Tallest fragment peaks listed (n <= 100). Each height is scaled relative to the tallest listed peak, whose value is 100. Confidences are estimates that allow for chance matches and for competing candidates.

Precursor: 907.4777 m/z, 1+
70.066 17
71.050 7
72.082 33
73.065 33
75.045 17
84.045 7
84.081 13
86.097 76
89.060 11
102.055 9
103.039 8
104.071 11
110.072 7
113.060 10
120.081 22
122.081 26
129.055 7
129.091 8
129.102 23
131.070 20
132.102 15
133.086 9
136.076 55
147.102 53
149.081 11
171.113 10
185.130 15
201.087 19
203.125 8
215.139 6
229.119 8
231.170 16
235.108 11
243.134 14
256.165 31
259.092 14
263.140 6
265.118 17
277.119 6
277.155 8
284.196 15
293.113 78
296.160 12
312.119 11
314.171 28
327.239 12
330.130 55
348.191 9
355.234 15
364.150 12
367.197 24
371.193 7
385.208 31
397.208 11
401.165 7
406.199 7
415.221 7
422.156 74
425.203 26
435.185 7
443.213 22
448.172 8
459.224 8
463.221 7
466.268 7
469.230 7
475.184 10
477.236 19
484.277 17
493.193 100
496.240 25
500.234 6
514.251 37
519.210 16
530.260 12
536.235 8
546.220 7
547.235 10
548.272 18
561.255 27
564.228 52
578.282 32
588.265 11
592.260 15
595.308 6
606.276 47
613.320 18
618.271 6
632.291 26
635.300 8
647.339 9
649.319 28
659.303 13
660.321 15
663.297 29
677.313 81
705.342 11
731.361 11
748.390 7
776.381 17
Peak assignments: 132.102 y1 +L, 231.170 y2 +V, 293.113 b2 +YE, 422.156 b3 +E, 493.193 b4 +A, 606.276 b5 +L, 677.313 b6 +A, 776.381 b7 +V, 284.196 y3-18, 475.184 b4-18, 588.265 b5-18, 659.303 b6-18, 265.118 a2, 578.282 a5, 649.319 a6, 748.390 a7, 256.165 int ALA, 296.160 int EAL-18, 312.119 int EEA-18, 314.171 int EAL, 330.130 int EEA, 355.234 int ALAV, 385.208 int EALA, 443.213 int EEAL, 72.082 imm V, 84.045 imm E-18, 86.097 imm L/I, 102.055 imm E, 136.076 imm Y
What it could be:
* YEEALAVL (prob. 0.95)
Modified residues: none
Chemical formula: C42H66N8O14
Calculated mass: 906.4698 Da
Bonds covered: 6 of 7
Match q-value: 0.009
Organism: Homo sapiens
Neutral mass: 906.470 Da
Order taken from the database: Y1-E2

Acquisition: The specimen is from Homo sapiens. Sample conditions: strain: HMy2.C1R transfected with HLA-B*40:02; material: B lymphoblastoid cells; extract: HLA class I-bound peptides (W6/32 immunoaffinity, acid elution). No enzymatic digestion preceded the measurement of these peptides. MS2 spectra: HCD, acquired on Q Exactive.